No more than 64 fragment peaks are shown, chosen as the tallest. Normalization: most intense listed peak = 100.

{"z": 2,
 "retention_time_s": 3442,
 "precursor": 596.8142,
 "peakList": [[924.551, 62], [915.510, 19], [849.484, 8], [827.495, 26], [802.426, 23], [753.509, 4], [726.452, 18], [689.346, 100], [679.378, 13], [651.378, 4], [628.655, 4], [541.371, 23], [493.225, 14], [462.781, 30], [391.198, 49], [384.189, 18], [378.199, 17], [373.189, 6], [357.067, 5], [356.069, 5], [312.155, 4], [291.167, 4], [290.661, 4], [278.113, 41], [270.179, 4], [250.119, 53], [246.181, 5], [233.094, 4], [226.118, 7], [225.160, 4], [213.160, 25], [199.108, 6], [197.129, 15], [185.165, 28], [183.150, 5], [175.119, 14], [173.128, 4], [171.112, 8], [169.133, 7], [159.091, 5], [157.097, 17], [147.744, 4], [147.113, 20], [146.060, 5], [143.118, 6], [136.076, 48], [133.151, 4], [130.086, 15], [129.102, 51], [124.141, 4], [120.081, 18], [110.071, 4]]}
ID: NYLIPVDSSGK (very strong)
PTMs: none
Calculated mass: 1191.6136 Da
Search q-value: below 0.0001
From protein: Peptidase A1 domain-containing protein (A0A3Q7FT62)
Protein positions: 435-445
Taxon: Solanum lycopersicum
Residues the ladder does not order: N1-Y2, P5-V6, S9-G10
Annotation:
| m/z | ion |
|---|---|
| 689.346 | y7 |
| 250.119 | a2 |
| 129.102 | y1-18 |
| 391.198 | b3 |
| 136.076 | imm Y |
| 278.113 | b2 |
| 802.426 | y8 |
| 147.113 | y1 |
| 915.510 | y9 |
| 378.199 | y4 |
| 130.086 | y1-17 |
| 197.129 | internal PV |
| 493.225 | y5 |
| 169.133 | internal PV-28 |
| 373.189 | b3-18 |
| 312.155 | internal PVD |
| 291.167 | y3 |
Apparently also in the isolation window: GVLPTGQPVVVK, 2+, precursor 597.37. Ions: b2 157.097, y2 246.181, b3 270.179, y5 541.371, y7 726.452, y8 827.495, b9 849.484, y9 924.551

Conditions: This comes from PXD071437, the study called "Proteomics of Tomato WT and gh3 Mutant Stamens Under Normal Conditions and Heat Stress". Sample origin: Solanum lycopersicum. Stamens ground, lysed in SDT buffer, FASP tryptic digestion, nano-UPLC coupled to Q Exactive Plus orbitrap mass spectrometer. Sample conditions: strain: Micro-Tom; material: stamens from 10 mm floral buds. The proteins were cleaved with trypsin.